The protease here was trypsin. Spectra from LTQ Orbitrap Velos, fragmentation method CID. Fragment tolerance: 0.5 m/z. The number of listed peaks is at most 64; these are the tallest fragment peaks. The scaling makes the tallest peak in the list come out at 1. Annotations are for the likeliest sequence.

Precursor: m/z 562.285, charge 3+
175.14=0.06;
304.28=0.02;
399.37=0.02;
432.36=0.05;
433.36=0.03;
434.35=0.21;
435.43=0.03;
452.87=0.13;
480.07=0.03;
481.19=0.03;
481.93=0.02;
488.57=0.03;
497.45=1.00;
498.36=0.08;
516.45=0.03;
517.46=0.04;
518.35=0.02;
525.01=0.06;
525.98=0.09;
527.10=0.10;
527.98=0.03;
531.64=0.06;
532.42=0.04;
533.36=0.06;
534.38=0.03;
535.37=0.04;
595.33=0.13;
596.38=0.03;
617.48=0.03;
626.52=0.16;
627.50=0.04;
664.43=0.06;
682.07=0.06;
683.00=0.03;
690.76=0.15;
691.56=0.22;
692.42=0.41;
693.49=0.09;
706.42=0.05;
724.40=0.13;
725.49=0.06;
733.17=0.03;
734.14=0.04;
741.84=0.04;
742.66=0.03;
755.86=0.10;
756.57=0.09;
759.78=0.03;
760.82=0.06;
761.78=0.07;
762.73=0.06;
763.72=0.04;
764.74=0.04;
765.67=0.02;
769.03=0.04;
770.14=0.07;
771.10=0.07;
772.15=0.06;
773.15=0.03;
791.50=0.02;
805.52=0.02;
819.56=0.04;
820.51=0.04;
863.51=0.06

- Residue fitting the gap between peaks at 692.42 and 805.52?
  The spacing comes out at 113.10. That corresponds to leucine or isoleucine (L/I), residue mass 113.08.

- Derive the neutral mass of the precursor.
  Result 1683.833 Da; calc: (m/z − 1.00728) × 3.

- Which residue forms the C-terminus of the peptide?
  That is arginine (R).

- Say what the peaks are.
  175.14 [y1], 304.28 [y2], 434.35 [b1], 435.43 [b1 iso1], 497.45 [y7++], 535.37 [a2], 595.33 [y4], 596.38 [y4 iso1], 626.52 [y9++], 664.43 [a3], 691.56 [b8++], 692.42 [b3], 693.49 [b3 iso1], 724.40 [y5], 725.49 [y5 iso1], 755.86 [b9++], 805.52 [b4]

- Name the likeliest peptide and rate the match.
  1. [iTRAQ8plex]-EEELREYQER (confidence 99%)